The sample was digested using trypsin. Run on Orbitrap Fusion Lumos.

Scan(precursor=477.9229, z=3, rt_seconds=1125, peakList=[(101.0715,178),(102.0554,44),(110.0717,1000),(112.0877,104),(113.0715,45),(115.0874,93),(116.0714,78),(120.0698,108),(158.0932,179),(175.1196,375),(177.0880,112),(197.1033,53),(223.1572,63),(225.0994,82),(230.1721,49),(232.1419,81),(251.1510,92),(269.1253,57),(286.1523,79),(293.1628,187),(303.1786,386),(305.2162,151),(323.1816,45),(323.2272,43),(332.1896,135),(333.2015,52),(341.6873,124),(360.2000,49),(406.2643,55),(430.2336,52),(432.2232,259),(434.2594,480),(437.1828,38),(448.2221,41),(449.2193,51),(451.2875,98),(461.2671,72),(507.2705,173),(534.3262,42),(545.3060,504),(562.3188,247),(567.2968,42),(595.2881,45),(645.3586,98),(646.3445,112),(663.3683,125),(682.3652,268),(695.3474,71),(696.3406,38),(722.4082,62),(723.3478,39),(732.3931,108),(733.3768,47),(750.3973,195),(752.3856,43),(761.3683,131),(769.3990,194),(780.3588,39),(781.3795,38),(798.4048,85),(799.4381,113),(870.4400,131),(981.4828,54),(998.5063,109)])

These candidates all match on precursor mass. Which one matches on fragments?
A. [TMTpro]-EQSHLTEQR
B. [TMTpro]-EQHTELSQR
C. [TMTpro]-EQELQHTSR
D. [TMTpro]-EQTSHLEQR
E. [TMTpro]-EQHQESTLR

D: [TMTpro]-EQTSHLEQR. Compare the matched b and y ions: 8 for A, 7 for B, 5 for C, 13 for D and 6 for E.

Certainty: confident, 99%
Labelled peaks: y1 +R = 175.1196, y2 +Q = 303.1786, y3 +E = 432.2232, y4 +L = 545.3060, y5 +H = 682.3652, y5 2+ = 341.6873, y6 +S = 769.3990, y7 +T = 870.4400, y8 +Q = 998.5063, b1 +[TMTpro]-E = 434.2594, b2 +Q = 562.3188, b3 +T = 663.3683, b4 +S = 750.3973, y1-NH3 = 158.0932, y2-NH3 = 286.1523, y8-NH3 = 981.4828, b3-H2O = 645.3586, b3-NH3 = 646.3445, b4-H2O = 732.3931, b4-NH3 = 733.3768, a1 = 406.2643, a2 = 534.3262, a4 = 722.4082, int. SH-CO = 197.1033, int. HL-CO = 223.1572, int. SH = 225.0994, int. HL = 251.1510, immonium Q = 101.0715, immonium E = 102.0554, immonium H = 110.0717, immonium R-NH3 = 112.0877, cleaved tag = 305.2162